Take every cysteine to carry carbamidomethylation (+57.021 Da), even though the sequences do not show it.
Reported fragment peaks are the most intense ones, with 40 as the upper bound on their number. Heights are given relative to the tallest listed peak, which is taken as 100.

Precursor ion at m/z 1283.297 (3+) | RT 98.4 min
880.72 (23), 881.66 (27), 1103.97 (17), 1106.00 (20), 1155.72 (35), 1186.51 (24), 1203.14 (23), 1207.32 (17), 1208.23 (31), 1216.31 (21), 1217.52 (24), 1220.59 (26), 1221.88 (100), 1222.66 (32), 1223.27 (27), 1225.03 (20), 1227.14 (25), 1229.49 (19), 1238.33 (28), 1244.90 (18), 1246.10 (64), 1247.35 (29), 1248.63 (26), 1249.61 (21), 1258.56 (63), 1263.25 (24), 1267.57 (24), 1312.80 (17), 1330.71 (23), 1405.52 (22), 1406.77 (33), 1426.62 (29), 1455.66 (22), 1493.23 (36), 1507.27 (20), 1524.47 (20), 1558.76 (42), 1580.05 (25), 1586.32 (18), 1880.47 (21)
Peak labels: nothing assigned
Likeliest peptide: none found
Observed mass: 3846.869 Da

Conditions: Proteins were subjected to digestion with trypsin. MS2 fragmentation method: CID. Fragments were measured at unit resolution, so match them within 0.5 m/z.